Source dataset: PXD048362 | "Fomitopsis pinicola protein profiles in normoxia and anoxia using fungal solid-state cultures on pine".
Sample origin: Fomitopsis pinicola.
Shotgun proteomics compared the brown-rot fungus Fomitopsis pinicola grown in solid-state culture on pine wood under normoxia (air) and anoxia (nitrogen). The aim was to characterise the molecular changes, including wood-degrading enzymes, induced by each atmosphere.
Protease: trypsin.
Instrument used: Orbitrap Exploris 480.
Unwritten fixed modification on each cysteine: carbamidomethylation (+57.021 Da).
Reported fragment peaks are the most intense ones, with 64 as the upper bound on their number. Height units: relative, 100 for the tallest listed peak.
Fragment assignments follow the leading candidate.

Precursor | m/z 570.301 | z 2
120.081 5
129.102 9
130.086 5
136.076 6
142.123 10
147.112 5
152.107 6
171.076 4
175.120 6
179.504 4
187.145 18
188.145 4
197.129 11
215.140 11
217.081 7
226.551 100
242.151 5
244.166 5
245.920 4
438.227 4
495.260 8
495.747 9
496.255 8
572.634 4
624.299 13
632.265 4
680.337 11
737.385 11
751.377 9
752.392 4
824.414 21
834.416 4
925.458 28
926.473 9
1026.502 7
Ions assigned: 147.11 is y1 +K | 438.23 is y4 +SGF | 495.26 is y5 +G | 624.30 is y6 +E | 737.39 is y7 +L | 824.41 is y8 +S | 925.46 is y9 +T | 1026.50 is y10 +T | 215.14 is b2 +LT | 129.10 is y1-H2O | 130.09 is y1-NH3 | 197.13 is b2-H2O | 187.15 is a2 | 120.08 is immonium F
Ranking:
1) LTTSLEGSGFK (99%)
PTMs: none; Molecular formula: C50H82N12O18; Theoretical neutral mass: 1138.5870 Da; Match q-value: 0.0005; Source protein: Alcohol dehydrogenase iron-type/glycerol dehydrogenase GldA domain-containing protein (FOMPIDRAFT_1024639, S8FJF4); Residues: 55-65; Neutral mass: 1138.587 Da; Peptide ends: one end was not made by the enzyme